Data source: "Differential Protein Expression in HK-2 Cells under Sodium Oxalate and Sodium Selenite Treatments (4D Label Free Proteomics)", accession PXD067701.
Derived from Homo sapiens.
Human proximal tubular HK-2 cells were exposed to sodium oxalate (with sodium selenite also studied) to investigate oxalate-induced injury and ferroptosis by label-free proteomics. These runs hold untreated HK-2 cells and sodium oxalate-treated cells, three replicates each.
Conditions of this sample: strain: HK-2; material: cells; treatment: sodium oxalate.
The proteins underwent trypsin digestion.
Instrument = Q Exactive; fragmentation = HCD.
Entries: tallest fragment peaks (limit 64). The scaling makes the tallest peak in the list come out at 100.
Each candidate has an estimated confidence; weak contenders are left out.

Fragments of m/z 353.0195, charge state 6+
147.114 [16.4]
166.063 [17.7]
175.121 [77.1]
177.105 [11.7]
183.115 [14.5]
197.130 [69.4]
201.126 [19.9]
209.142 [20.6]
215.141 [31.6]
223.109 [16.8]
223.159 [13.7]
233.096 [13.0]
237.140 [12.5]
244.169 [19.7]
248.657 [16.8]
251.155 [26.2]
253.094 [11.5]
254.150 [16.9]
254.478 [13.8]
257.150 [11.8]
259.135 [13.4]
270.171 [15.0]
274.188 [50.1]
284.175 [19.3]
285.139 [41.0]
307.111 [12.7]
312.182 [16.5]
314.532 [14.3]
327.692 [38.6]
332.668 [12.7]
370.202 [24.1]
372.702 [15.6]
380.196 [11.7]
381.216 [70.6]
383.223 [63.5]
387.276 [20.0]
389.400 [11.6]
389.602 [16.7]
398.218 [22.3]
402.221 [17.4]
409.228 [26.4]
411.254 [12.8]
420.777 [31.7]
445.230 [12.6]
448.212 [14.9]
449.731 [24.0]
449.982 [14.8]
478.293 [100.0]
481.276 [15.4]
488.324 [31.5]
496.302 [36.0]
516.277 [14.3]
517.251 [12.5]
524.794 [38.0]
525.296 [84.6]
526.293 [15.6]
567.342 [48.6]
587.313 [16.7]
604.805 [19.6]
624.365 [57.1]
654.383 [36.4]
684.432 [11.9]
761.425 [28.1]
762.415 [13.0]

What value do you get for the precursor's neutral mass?
It is 2112.073 Da, since (m/z − 1.00728) × 6 gives that value.

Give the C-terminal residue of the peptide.
Arginine [R].

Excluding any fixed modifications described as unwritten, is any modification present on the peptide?
Yes. To be listed: carbamidomethylation on C9.

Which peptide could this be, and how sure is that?
* GIFHIHEAC[+57.0215]SSIHVNHVR, probability 0.99

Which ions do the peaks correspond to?
* 175.12 = y1
* 254.48 = y6+++
* 274.19 = y2
* 372.70 = y6-NH3++
* 380.20 = internal IHE
* 381.22 = y6++
* 411.25 = y3
* 481.28 = y8++
* 516.28 = y9-NH3++
* 524.79 = y9++
* 525.30 = y4
* 604.81 = y10++
* 624.37 = y5
* 761.43 = y6